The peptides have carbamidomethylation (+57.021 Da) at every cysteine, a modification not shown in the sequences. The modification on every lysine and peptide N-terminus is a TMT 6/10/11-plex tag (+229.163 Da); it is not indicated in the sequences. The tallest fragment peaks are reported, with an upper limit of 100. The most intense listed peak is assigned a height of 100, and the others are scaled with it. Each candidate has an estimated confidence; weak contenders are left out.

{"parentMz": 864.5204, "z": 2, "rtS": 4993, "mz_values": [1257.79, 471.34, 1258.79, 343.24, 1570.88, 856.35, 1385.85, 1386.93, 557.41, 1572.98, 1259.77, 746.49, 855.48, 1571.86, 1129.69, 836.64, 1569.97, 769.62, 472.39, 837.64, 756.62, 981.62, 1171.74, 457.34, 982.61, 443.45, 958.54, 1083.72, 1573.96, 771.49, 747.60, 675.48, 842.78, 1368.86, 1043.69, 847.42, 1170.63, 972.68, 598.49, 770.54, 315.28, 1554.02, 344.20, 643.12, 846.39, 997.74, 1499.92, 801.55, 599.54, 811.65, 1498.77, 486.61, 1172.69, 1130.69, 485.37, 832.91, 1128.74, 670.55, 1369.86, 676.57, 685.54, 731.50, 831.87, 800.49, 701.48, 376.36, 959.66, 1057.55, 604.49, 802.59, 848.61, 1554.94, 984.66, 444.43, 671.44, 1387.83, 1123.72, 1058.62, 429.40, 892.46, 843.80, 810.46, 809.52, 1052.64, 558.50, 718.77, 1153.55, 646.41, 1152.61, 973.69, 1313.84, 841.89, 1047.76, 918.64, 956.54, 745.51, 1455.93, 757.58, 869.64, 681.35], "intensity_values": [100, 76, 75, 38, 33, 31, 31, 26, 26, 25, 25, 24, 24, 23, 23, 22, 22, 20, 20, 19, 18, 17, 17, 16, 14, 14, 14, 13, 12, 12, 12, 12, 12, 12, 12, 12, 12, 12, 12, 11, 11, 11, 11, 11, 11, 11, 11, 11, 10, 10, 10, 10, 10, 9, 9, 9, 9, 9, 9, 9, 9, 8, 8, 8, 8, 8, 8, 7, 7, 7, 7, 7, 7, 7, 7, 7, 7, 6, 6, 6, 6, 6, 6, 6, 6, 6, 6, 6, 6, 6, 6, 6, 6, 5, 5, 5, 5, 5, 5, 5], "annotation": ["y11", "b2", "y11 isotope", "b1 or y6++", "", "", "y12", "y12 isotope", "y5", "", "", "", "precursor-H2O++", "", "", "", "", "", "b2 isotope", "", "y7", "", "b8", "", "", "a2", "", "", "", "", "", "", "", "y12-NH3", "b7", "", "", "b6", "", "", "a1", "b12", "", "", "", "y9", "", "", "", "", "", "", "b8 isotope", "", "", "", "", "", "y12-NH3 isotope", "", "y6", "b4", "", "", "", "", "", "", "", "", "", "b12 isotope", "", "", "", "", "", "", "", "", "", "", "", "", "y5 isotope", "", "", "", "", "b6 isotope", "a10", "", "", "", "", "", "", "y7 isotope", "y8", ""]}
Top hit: LQPYQLAQLGLVR (almost certain, 99%)
Formula: C77[13C]4H135N20[15N]O20; Bond coverage: 8 of 12; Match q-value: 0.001; Measured neutral mass: 1727.026 Da; Order not fixed by the main ion series: P3-Y4, L9-V12

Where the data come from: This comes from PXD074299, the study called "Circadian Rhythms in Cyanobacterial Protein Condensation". Sample source (organism): Synechococcus elongatus PCC 7942 = FACHB-805. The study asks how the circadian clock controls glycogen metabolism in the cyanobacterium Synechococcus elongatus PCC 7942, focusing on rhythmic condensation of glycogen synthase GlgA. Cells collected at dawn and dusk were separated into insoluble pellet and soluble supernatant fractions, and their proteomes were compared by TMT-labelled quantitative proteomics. Sample details: strain: PCC 7942; time: dusk; extract: insoluble pellet fraction. The sample was digested using trypsin. Recorded with CID fragmentation (instrument: Orbitrap Fusion Lumos). The fragment scans are low resolution (about ±0.5 m/z).